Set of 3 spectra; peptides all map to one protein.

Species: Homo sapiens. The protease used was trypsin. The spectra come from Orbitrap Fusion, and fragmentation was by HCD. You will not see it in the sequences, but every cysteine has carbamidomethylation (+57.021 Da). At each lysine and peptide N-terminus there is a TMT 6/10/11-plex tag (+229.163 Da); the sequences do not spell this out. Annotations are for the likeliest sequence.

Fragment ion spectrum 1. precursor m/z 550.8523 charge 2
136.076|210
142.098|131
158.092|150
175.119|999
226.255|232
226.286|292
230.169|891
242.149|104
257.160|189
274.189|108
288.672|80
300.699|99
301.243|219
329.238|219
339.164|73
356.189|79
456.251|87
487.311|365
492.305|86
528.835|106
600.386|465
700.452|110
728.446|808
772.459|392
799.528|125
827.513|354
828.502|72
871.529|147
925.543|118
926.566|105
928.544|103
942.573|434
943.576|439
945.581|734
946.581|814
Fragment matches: 158.092 (y1-NH3+), 175.119 (y1+), 230.169 (cleaved tag), 242.149 (LQ internal), 257.160 (y2-NH3+), 274.189 (y2+), 301.243 (a1+), 329.238 (b1+), 487.311 (b3+), 600.386 (b4+), 700.452 (a5+), 728.446 (b5+), 772.459 (y7+), 827.513 (b6+)
Putative peptide: VGTLQVVR (confident)

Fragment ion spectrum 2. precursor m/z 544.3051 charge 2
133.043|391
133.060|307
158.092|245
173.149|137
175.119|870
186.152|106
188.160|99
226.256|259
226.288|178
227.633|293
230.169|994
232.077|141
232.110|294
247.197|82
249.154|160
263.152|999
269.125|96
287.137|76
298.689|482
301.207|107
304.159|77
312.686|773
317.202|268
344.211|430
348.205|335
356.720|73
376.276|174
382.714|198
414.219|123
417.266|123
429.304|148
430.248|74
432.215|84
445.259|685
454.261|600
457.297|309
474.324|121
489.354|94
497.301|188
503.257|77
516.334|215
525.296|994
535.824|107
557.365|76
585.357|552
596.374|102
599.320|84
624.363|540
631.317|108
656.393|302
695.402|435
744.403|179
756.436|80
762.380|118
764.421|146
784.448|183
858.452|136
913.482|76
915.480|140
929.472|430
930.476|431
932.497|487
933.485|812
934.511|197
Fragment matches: 158.092 (y1-NH3+), 175.119 (y1+), 230.169 (cleaved tag), 287.137 (y2-NH3+), 304.159 (y2+), 344.211 (b1+), 429.304 (a2+), 432.215 (y3+), 457.297 (b2+), 503.257 (y4+), 557.365 (a3+), 585.357 (b3+), 631.317 (y5+), 656.393 (b4+), 744.403 (y6+), 784.448 (b5+), 913.482 (b6+)
Putative peptide: NLQAQER (confident)

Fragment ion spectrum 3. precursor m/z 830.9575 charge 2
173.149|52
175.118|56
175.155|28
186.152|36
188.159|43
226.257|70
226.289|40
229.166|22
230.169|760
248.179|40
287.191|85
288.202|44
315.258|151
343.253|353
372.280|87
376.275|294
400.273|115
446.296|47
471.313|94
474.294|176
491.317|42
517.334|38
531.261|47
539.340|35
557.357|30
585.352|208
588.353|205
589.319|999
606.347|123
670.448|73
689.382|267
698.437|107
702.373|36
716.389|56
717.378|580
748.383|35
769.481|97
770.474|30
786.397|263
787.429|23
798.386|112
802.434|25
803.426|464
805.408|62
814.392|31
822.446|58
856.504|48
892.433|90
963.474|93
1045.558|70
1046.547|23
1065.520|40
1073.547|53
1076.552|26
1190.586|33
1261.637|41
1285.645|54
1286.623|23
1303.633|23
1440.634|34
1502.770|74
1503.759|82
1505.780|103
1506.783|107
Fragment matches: 230.169 (cleaved tag), 287.191 (b1+), 372.280 (a2+), 376.275 (y1+), 400.273 (b2+), 471.313 (b3+), 557.357 (a4+), 585.352 (b4+), 588.353 (y3+), 698.437 (b5+), 748.383 (y4+), 769.481 (b6+), 805.408 (y5+), 822.446 (parent-NH3++), 856.504 (b7+), 892.433 (y6+), 963.474 (y7+), 1045.558 (a9+), 1073.547 (b9+), 1076.552 (y8+), 1190.586 (y9+), 1261.637 (y10+), 1285.645 (b11+)
Putative peptide: GLANLASGCPDK (confident)

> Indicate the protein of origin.
Maestro heat-like repeat-containing protein family member 1 (MROH1, Q8NDA8).